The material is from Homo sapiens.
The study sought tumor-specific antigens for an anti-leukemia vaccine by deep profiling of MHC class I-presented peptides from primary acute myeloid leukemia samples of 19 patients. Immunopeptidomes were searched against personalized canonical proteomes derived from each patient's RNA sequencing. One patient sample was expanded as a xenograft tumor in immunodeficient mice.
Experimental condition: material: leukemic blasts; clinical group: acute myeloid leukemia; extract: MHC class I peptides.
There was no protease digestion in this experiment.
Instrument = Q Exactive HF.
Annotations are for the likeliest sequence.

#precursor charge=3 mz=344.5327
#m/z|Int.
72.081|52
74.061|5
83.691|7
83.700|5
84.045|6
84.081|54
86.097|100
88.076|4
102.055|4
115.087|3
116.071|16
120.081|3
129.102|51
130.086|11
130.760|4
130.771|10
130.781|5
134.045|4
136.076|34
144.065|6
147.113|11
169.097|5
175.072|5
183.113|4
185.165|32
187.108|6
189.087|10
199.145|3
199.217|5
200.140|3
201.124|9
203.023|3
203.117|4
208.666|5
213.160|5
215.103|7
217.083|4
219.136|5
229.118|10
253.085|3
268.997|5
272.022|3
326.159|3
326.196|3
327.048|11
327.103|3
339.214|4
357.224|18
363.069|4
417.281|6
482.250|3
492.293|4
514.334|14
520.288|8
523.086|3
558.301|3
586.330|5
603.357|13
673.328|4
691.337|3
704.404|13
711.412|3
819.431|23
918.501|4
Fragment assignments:
147.113  y1 +K
74.061  y1++
603.357  y5
704.404  y6 +T
819.431  y7 +D
918.501  y8 +V
213.160  b2 +LV
129.102  y1-H2O
130.086  y1-NH3
586.330  y5-NH3
185.165  a2
187.108  int(VD-CO)
189.087  int(DT-CO)
215.103  int(VD)
217.083  int(DT)
72.081  imm V
84.045  imm Q-NH3
84.081  imm K-NH3
86.097  imm L/I
Sequence: LVDTARTQK
Confidence: 99%
Mass error: -0.8 ppm; Explained intensity: 60%; Backbone bonds with an ion: 5 of 8; From protein: Eukaryotic translation initiation factor 3 subunit D (EIF3D, O15371); Position in protein: 82-90; Protein's organism: Homo sapiens; Observed mass: 1030.576 Da; Order not fixed by the main ion series: A5-Q8